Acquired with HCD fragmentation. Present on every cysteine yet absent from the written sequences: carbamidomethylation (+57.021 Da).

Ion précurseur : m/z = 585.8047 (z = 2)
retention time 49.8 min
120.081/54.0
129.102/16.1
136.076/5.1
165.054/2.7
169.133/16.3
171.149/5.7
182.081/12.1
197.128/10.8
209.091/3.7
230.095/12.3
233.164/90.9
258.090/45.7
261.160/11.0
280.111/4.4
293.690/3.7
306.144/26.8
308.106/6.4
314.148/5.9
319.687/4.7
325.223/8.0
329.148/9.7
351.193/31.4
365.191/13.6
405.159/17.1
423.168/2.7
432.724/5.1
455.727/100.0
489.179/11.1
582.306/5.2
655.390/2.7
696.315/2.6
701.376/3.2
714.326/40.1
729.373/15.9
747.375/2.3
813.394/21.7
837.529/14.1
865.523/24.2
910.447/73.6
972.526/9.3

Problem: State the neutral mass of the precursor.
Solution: 1169.595 Da, where the mass equals 2 times (m/z − 1.00728).

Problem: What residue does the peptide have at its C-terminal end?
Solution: It is tyrosine (Y).

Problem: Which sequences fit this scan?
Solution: FIPVKPCFY
Confidence: confident

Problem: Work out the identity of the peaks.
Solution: 120.081 is imm(F); 136.076 is imm(Y); 169.133 is internal PV-28; 182.081 is y(1); 197.128 is internal PV; 230.095 is internal PC-28; 233.164 is a(2); 258.090 is internal PC; 261.160 is b(2); 280.111 is internal CF-28; 308.106 is internal CF; 325.223 is internal PVK; 329.148 is y(2); 405.159 is internal PCF; 455.727 is y(7)(2+); 489.179 is y(3); 582.306 is internal PVKPC; 714.326 is y(5); 729.373 is internal PVKPCF; 813.394 is y(6); 910.447 is y(7)

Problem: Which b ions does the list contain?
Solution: b2.